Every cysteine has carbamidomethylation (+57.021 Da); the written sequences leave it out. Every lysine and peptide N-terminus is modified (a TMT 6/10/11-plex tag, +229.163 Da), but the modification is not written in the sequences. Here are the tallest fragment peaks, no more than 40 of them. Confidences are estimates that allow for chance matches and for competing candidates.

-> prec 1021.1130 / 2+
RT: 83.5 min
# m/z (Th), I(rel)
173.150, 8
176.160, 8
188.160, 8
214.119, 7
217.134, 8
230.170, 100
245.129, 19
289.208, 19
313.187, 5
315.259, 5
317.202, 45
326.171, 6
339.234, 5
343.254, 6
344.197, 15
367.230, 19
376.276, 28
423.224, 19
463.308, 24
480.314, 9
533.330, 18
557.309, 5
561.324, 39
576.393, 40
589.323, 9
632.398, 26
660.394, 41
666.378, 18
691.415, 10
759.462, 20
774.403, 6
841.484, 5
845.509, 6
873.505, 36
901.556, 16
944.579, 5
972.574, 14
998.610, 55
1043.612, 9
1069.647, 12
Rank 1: SPFVVNVAPPLDLSK
Conf.: firm
PTMs: only the fixed ones | Monoisotopic mass: 2040.2025 Da | Error: +4.4 ppm | Cleavages seen: 12 of 14 | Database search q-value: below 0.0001 | Protein: Filamin-C (Flnc, Q8VHX6) | Location: 955-969 | Protein's organism: Mus musculus | Order taken from the database: P2-F3, P10-L11
Labelled peaks: 376.276: y1+, 463.308: y2+, 576.393: y3+, 691.415: y4+, 901.556: y6+, 998.610: y7+, 1069.647: y8+, 317.202: b1+, 561.324: b3+, 660.394: b4+, 759.462: b5+, 873.505: b6+, 972.574: b7+, 1043.612: b8+, 289.208: a1+, 533.330: a3+, 632.398: a4+, 845.509: a6+, 944.579: a7+, 214.119: internal VN, 217.134: internal PF-CO, 245.129: internal PF, 313.187: internal VVN, 326.171: internal PLD, 344.197: internal PFV, 423.224: internal PPLD, 557.309: internal PFVVN, 230.170: whole tag

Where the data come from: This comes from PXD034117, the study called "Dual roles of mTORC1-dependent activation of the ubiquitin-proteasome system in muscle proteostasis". Sample from Mus musculus. The digesting enzyme was trypsin. Instrument: Q Exactive HF.